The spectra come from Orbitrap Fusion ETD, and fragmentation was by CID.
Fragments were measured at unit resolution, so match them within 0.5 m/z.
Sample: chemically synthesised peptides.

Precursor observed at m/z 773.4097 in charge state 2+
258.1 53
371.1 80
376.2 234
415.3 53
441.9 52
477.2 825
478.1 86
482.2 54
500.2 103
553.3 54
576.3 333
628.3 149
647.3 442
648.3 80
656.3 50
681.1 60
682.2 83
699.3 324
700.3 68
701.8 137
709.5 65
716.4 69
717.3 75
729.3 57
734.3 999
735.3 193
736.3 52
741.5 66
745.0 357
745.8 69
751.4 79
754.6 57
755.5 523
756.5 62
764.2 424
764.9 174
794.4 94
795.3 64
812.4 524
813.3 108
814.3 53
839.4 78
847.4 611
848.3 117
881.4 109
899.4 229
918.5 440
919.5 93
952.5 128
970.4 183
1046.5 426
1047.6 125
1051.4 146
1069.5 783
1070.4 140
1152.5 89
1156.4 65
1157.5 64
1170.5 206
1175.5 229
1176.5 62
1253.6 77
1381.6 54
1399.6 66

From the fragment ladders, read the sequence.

The neutral mass of the precursor (m/z 773.4097, 2+) is 1544.805 Da.

y series (read from the C-terminus; start 19.018, water plus a proton):
y? 376.2: +357.2 = an unresolved gap
y? 477.2: +101.0 = T
y? 576.3: +99.1 = V
y? 647.3: +71.0 = A
y? 734.3: +87.0 = S
y? 847.4: +113.1 = L/I
y? 918.5: +71.1 = A
y? 1046.5: +128.0 = K/Q
y? 1175.5: +129.0 = E
Delta (MH+ - last y): 370.3 = an unresolved gap

Reading from the N-terminal end, the b series starts at a proton (1.007):
b? 371.1: +370.1 = an unresolved gap
b? 500.2: +129.1 = E
b? 628.3: +128.1 = K/Q
b? 699.3: +71.0 = A
b? 812.4: +113.1 = L/I
b? 899.4: +87.0 = S
b? 970.4: +71.0 = A
b? 1069.5: +99.1 = V
b? 1170.5: +101.0 = T
b? 1399.6: +229.1 = possibly D + N, or K/Q + T
From the final b ion to the whole peptide (MH+ minus water): 128.2 = K/Q

Together the steps give {370.1}E(K/Q)ALSAVT{229.1}(K/Q), with each open stretch written as its mass. L stands for leucine or isoleucine, which have the same mass.

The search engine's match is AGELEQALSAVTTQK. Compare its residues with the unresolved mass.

Gap 370.1 -> AGEL (370.185)
Gap 229.1 -> TQ (229.106)
The whole peptide comes to 1544.805 Da, against 1544.805 measured.

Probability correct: 99%
Annotated peaks: {"b4": 371.1, "y3": 376.2, "y8-H2O^2": 415.3, "y4": 477.2, "y4 isotope": 478.1, "b5-H2O": 482.2, "b5": 500.2, "y5": 576.3, "b6": 628.3, "y6": 647.3, "y6 isotope": 648.3, "b7-H2O": 681.1, "b7-NH3": 682.2, "b7": 699.3, "b7 isotope": 700.3, "y13^2": 709.5, "y7-H2O": 716.4, "y7-NH3": 717.3, "y7": 734.3, "y7 isotope": 735.3, "p-H2O^2": 764.2, "b8-H2O": 794.4, "b8": 812.4, "b8 isotope": 813.3, "y8": 847.4, "y8 isotope": 848.3, "b9-H2O": 881.4, "b9": 899.4, "y9": 918.5, "y9 isotope": 919.5, "b10-H2O": 952.5, "b10": 970.4, "y10": 1046.5, "y10 isotope": 1047.6, "b11-H2O": 1051.4, "b11": 1069.5, "b11 isotope": 1070.4, "b12-H2O": 1152.5, "b12": 1170.5, "y11": 1175.5, "y11 isotope": 1176.5, "b13-H2O": 1253.6, "b14-H2O": 1381.6, "b14": 1399.6}